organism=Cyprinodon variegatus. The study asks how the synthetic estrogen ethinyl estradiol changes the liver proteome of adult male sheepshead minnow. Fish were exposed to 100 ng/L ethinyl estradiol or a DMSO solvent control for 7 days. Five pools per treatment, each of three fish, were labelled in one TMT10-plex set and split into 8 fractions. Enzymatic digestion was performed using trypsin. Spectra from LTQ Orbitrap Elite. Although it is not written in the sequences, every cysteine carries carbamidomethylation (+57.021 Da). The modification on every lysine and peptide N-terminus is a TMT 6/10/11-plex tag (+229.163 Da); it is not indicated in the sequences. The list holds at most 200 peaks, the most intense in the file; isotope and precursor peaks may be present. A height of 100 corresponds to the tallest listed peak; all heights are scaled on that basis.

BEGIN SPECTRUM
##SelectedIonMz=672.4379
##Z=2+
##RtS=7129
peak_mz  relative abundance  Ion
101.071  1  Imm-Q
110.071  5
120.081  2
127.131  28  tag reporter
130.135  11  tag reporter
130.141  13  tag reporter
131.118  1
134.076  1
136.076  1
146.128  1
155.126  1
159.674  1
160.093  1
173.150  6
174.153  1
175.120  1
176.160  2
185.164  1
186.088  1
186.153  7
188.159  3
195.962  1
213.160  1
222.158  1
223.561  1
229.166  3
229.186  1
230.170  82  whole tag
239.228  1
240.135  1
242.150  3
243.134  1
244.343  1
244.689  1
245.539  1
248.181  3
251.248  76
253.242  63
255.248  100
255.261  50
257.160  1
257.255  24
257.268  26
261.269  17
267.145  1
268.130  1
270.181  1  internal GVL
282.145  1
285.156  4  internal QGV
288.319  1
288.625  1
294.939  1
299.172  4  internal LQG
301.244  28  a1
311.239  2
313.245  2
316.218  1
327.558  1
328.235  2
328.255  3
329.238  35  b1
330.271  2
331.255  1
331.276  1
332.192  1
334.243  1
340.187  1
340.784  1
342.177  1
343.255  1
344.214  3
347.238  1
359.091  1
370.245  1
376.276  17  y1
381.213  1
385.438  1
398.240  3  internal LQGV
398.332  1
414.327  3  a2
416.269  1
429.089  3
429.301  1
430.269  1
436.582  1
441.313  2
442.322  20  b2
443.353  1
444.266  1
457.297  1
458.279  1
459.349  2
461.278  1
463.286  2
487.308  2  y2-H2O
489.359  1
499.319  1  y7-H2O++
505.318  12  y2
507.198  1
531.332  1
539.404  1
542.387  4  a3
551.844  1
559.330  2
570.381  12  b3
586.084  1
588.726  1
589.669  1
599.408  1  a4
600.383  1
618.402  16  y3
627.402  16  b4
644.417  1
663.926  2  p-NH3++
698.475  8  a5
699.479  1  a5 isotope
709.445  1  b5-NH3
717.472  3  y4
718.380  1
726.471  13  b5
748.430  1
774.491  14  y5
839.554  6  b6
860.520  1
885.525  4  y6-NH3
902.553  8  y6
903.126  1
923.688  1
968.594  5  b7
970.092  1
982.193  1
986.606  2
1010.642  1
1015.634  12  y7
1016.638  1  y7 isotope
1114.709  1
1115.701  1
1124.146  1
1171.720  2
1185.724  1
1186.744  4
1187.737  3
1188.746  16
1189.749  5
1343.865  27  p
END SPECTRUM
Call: VLQGVLEK
Estimated confidence: 0.99
Other candidates: -